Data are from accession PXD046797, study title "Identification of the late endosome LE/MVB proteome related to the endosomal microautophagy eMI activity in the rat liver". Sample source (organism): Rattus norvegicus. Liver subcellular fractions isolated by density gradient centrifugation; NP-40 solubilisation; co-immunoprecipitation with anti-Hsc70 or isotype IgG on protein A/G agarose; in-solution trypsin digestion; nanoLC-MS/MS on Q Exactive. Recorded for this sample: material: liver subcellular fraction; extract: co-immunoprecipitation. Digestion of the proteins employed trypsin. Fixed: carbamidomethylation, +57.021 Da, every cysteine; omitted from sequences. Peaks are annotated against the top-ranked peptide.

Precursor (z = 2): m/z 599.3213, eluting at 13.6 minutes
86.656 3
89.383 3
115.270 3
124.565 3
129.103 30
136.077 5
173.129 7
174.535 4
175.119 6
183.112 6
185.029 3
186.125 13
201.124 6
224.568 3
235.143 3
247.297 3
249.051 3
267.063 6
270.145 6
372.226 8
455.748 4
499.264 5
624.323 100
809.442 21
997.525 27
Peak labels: 175.119 y1 +R; 624.323 y6; 809.442 y8 +GK; 455.748 y9^2 +T; 997.525 y10 +S; 499.264 y10^2; 201.124 b2 +VT; 183.112 b2-H2O; 270.145 b3-H2O; 173.129 a2; 186.125 GK internal
Peptide matches:
* VTSTGKPGHASR [0.90]
Modified residues: none; Theoretical neutral mass: 1196.6262 Da; Explained intensity: 72%; Backbone bonds with an ion: 5 of 11; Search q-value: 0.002; Neutral mass: 1196.628 Da